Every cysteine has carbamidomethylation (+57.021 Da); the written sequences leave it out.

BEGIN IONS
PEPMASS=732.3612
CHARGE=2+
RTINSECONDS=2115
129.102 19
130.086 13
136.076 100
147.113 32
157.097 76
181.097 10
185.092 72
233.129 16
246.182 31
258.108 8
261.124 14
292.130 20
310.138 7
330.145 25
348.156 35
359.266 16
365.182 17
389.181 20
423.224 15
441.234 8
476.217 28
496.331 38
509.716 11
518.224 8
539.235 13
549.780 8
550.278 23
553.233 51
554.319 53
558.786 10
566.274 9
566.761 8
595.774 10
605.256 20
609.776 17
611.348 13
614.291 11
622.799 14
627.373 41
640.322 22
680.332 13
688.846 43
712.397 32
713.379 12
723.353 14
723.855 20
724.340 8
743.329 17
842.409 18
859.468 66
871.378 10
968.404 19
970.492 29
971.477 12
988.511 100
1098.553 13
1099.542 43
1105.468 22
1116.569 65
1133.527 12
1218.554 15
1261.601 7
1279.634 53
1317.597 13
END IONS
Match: SPYQEFTDHLVK, 99%
Mods: none
Molecular formula: C67H98N16O21
Calculated monoisotopic mass: 1462.7092 Da
Precursor error: -1.0 ppm
Explained intensity: 78%
Backbone bonds with an ion: 11 of 11
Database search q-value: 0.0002
Source protein: Small ribosomal subunit protein uS5 (RPS2, P15880)
Location: 264-275
Taxon: Homo sapiens
Neutral mass: 1462.708 Da
Peaks accounted for: 147.113 -> y1, 246.182 -> y2, 359.266 -> y3, 611.348 -> y5, 712.397 -> y6, 859.468 -> y7, 988.511 -> y8, 1116.569 -> y9, 558.786 -> y9(2+), 1279.634 -> y10, 640.322 -> y10(2+), 688.846 -> y11(2+), 185.092 -> b2, 348.156 -> b3, 476.217 -> b4, 605.256 -> b5, 968.404 -> b8, 1105.468 -> b9, 553.233 -> b9(2+), 1218.554 -> b10, 609.776 -> b10(2+), 129.102 -> y1-H2O, 130.086 -> y1-NH3, 970.492 -> y8-H2O, 971.477 -> y8-NH3, 1098.553 -> y9-H2O, 1099.542 -> y9-NH3, 549.780 -> y9-H2O(2+), 550.278 -> y9-NH3(2+), 680.332 -> y11-NH3(2+), 330.145 -> b3-H2O, 157.097 -> a2, 723.353 -> precursor-H2O(2+), 723.855 -> precursor-NH3(2+), 233.129 -> int PY-CO, 258.108 -> int QE, 261.124 -> int PY, 292.130 -> int YQ, 389.181 -> int PYQ, 518.224 -> int PYQE, 136.076 -> Imm-Y

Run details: The origin of the sample is Homo sapiens. Sample conditions: strain: HEK293A; material: cell lysate immunoprecipitate; extract: S-protein agarose pull-down, SDS-PAGE gel slices, trypsin digest. Digestion: trypsin. Acquisition details: instrument LTQ Orbitrap Elite, fragmentation HCD.